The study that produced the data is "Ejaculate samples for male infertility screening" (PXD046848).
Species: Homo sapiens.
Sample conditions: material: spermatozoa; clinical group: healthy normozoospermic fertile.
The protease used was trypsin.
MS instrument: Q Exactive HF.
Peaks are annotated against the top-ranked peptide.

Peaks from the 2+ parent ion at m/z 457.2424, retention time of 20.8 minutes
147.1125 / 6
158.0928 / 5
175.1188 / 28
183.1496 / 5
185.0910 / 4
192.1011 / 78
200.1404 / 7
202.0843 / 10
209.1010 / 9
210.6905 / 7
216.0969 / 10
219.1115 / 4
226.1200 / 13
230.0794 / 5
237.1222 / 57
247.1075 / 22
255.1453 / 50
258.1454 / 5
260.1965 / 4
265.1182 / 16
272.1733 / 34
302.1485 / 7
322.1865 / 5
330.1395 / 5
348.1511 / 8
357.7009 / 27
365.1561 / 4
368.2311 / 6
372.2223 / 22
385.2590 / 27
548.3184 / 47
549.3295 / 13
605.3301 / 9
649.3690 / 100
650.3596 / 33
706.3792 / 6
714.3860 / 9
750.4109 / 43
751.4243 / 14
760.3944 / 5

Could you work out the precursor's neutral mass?
912.470 Da [(m/z − 1.00728) × 2].

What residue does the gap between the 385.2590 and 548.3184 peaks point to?
The gap equals 163.0594 and corresponds to tyrosine (Y), which has a residue mass of 163.0633.

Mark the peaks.
y1 175.1188; y2 272.1733; y3 385.2590; y4 548.3184; y5 649.3690; y6 750.4109; b2 265.1182; y1-NH3 158.0928; y2-NH3 255.1453; y3-NH3 368.2311; b2-H2O 247.1075; b3-H2O 348.1511; a2 237.1222

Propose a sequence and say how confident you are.
YTTYLPR (0.99)

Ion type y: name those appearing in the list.
y1, y2, y3, y4, y5 and y6.

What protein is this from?
Sperm microtubule inner protein 6 (SPMIP6, Q8NCR6), residues 123 to 129.